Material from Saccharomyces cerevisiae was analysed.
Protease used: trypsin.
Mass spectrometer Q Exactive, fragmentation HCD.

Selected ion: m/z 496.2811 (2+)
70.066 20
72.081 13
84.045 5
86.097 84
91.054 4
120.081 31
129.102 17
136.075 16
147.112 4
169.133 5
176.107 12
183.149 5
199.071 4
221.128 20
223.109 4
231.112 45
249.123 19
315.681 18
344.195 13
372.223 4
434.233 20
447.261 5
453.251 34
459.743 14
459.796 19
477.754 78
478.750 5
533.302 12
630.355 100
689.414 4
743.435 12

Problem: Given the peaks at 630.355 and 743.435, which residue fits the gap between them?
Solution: The gap comes to 113.080. The residue that fits is leucine or isoleucine (L/I), residue mass 113.084.

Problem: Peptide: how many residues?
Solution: Residue count: 9.

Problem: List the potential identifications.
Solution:
  FTLPVGTTR (confidence 99%)

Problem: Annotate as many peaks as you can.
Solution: y(4) = 434.23 | y(5) = 533.30 | y(6) = 630.36 | y(6)^2 = 315.68 | y(7) = 743.44 | y(7)^2 = 372.22 | b(2) = 249.12 | b(2)-18 = 231.11 | b(3)-18 = 344.20 | a(2) = 221.13 | imm(P) = 70.07 | imm(V) = 72.08 | imm(L/I) = 86.10 | imm(F) = 120.08

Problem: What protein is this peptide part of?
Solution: RQC trigger complex helicase SLH1 (SLH1, P53327), residues 234 to 242.

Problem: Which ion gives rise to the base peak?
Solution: At m/z 630.355: y(6), corresponding to the last 6 residues (PVGTTR), charge 1+.

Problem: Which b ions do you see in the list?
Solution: b2.